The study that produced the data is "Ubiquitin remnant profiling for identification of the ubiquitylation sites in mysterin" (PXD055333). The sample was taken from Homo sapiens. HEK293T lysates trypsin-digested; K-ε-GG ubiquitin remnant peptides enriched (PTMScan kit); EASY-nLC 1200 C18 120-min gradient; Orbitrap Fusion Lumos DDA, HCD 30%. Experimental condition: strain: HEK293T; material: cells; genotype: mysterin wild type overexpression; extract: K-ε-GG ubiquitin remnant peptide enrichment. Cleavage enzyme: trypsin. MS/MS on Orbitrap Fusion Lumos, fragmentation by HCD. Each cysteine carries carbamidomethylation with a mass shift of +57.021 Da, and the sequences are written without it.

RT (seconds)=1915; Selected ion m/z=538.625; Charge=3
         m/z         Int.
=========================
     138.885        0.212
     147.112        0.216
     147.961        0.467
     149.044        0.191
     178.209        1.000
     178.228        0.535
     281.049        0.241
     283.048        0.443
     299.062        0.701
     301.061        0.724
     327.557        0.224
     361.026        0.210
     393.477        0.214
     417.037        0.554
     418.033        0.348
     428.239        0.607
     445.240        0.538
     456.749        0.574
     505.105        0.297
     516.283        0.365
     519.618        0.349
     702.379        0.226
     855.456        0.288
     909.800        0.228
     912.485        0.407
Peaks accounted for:
y1	147.112
y5	445.240
y6	516.283
y8	855.456
y8++	428.239
y9	912.485
y9++	456.749
b6	702.379
Proposed sequence: K[+114.0429]TSATVGPK[+114.0429]APSGGK, 40%; another sequence or form, 60%
Measured neutral mass: 1612.853 Da